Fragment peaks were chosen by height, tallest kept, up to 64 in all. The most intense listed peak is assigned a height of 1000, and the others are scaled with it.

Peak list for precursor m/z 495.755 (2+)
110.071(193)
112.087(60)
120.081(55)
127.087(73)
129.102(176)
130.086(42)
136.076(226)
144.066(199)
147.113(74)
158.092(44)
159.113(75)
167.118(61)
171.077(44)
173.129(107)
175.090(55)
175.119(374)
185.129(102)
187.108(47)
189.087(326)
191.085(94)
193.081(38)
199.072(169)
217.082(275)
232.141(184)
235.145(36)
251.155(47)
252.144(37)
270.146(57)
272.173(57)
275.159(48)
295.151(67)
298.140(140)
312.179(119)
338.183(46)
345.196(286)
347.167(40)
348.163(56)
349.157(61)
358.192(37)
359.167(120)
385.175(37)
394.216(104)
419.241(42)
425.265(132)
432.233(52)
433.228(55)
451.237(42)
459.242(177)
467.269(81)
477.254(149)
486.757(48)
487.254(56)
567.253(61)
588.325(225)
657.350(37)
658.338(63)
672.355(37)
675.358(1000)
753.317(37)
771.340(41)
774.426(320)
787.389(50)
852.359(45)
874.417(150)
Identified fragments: 175.119 -> y1+ | 312.179 -> y2+ | 425.265 -> y3+ | 588.325 -> y4+ | 675.358 -> y5+ | 338.183 -> y5++ | 774.426 -> y6+ | 217.082 -> b2+ | 158.092 -> y1-NH3+ | 295.151 -> y2-NH3+ | 657.350 -> y5-H2O+ | 658.338 -> y5-NH3+ | 199.072 -> b2-H2O+ | 298.140 -> b3-H2O+ | 385.175 -> b4-H2O+ | 189.087 -> a2+ | 159.113 -> int VS-CO | 187.108 -> int VS | 110.071 -> immonium H | 112.087 -> immonium R-NH3 | 136.076 -> immonium Y
Call: DTVSYLHR
Conf.: 0.99
Modifications: none
Elemental formula: C43H67N13O14
Theoretical neutral mass: 989.4930 Da
Matched intensity: 54%
Bond coverage: 6 of 7
Species: Bombyx mori
Order not shown by the fragments: D1-T2

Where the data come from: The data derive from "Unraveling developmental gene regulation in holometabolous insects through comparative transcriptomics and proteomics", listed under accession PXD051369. This one is from Bombyx mori. The sample: material: whole animal; time: egg, freshly laid (white); stage: egg. Enzymatic digestion was performed using trypsin. Peptides were fragmented with HCD and the spectra were recorded on Orbitrap Exploris 480.